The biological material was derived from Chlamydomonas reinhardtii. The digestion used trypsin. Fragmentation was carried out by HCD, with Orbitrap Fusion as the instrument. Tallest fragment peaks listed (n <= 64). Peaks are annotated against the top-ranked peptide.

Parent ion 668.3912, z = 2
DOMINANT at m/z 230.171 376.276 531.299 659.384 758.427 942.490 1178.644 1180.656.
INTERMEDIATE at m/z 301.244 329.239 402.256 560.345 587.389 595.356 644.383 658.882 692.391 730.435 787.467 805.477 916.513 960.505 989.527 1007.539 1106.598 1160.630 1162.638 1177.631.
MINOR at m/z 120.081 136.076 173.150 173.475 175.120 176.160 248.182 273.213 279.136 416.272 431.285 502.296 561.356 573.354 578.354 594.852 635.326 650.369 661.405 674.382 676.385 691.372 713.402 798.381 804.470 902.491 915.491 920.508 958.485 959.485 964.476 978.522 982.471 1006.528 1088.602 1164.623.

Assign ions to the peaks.
y1+ 376.28, y2+ 578.35, y3+ 692.39, y4+ 805.48, y5+ 920.51, y6+ 1007.54, b1+ 329.24, b2+ 416.27, b3+ 531.30, b4+ 644.38, b5+ 758.43, b6+ 960.51, y2-H2O+ 560.35, y3-H2O+ 674.38, y4-H2O+ 787.47, y5-H2O+ 902.49, y6-H2O+ 989.53, b6-H2O+ 942.49, a1+ 301.24, a5+ 730.44, p-H2O++ 659.38, cleaved tag 230.17

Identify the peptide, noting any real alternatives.
(tmt)-VSDLNW(ox)K(tmt) (high, 90%)

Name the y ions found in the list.
y1, y2, y3, y4, y5 and y6.